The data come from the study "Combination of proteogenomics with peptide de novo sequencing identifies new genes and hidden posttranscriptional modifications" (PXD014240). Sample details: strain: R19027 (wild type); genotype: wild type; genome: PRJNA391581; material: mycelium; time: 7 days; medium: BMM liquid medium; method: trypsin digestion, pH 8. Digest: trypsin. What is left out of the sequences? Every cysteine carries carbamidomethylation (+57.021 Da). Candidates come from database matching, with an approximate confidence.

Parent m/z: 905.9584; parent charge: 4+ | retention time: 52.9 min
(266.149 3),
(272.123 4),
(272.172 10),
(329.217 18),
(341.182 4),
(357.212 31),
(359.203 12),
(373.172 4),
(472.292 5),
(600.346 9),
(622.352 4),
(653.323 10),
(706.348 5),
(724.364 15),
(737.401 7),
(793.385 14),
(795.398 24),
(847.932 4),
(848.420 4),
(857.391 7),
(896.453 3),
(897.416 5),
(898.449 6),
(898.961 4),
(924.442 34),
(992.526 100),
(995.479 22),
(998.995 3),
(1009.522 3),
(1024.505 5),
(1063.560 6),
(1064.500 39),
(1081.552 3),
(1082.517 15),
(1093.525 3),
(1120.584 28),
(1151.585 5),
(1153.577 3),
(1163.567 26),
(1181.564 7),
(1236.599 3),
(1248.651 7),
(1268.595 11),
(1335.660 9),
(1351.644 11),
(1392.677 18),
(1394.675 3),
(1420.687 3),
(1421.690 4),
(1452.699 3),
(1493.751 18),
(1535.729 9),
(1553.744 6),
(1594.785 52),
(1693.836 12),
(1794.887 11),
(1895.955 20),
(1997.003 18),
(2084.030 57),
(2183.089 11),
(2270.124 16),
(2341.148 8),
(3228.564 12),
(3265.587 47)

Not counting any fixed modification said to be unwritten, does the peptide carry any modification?
No, nothing to report.

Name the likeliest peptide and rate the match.
SGVIPPASTAQAAEASVSTTTVTTGSQGAPGTHQLSPR
Conf.: firm, 99%
Not ruled out: none found

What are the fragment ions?
272.17	y2
359.20	y3
472.29	y4
600.35	y5
737.40	y6
992.53	y9
1063.56	y10
1120.58	y11
1248.65	y12
1335.66	y13
1392.68	y14
1493.75	y15
1594.79	y16
1693.84	y17
1794.89	y18
1895.96	y19
1997.00	y20
999.00	y20^2
2084.03	y21
2183.09	y22
2270.12	y23
2341.15	y24
1535.73	y32^2
357.21	b4
622.35	b7
1009.52	b11
1151.59	b13
1420.69	b16-H2O
1421.69	b16-NH3
329.22	a4
266.15	internal PPA
272.12	internal AAE

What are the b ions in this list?
b4, b7, b11 and b13.

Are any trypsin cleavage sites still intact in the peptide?
None present.

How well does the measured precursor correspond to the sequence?
-0.9 ppm, based on a calculated m/z of 905.9592.

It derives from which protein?
Inositol hexakisphosphate and diphosphoinositol-pentakisphosphate kinase (SMACR_07378, A0A8S8ZM47), residues 341 to 378.